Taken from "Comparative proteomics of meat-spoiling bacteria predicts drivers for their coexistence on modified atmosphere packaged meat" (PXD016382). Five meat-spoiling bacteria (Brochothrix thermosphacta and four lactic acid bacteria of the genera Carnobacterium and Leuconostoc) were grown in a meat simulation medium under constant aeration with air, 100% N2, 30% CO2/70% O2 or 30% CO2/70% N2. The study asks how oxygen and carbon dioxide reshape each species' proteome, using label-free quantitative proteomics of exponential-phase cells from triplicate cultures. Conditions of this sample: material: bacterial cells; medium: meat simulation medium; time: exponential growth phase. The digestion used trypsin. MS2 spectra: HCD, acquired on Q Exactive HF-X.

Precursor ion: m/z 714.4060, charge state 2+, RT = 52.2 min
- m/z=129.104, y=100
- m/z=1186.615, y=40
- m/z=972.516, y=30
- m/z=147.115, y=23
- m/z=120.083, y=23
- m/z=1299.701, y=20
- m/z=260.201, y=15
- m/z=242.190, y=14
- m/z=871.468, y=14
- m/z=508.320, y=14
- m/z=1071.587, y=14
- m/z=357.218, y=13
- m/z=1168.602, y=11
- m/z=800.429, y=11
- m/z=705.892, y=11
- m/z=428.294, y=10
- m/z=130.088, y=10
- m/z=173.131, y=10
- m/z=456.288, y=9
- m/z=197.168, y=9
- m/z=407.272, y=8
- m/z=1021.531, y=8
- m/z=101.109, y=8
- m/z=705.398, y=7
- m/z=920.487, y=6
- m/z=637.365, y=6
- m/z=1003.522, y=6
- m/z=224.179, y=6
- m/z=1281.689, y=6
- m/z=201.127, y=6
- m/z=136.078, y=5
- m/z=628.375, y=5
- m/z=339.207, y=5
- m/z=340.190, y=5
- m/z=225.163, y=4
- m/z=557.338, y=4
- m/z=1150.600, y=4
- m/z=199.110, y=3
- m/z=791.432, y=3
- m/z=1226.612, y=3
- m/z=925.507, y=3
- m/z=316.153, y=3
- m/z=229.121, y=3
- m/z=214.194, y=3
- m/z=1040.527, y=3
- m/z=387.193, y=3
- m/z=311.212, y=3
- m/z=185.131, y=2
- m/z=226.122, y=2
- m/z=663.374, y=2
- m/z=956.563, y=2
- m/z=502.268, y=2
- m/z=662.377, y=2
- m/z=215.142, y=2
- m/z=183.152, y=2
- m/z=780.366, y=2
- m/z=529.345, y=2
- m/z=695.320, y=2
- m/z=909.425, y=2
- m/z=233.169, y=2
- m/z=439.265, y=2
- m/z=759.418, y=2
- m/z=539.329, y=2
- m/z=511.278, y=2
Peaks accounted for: y1 +K 147.12, y2 +L 260.20, y3 +F 407.27, y4 +T 508.32, y5 +E 637.37, y6 +Y 800.43, y7 +A 871.47, y8 +T 972.52, y9 +V 1071.59, y10 +D 1186.62, y11 +L 1299.70, b2 +KL 242.19, b3 +D 357.22, b4 +V 456.29, b5 +T 557.34, b6 +A 628.38, b8 +YE 920.49, b9 +T 1021.53, b10 +F 1168.60, b11 +L 1281.69, y1-H2O 129.10, y1-NH3 130.09, b2-H2O 224.18, b2-NH3 225.16, b3-H2O 339.21, b3-NH3 340.19, b4-NH3 439.27, b5-H2O 539.33, b9-H2O 1003.52, b9-H2O^2 502.27, b10-H2O 1150.60, a1 101.11, a2 214.19, a4 428.29, a5 529.35, parent-H2O^2 705.40, parent-NH3^2 705.89, int(VT-CO) 173.13, int(VT) 201.13, int(LD) 229.12, int(DVT) 316.15, int(DVTA) 387.19, F immonium 120.08, Y immonium 136.08
Potential peptides: {"KLDVTAYETFLK": 0.99}
Modifications: none | Monoisotopic mass: 1426.7708 Da | Mass error: +18.7 ppm | Share of listed intensity explained: 90% | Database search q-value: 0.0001 | Stretches of unproven order: none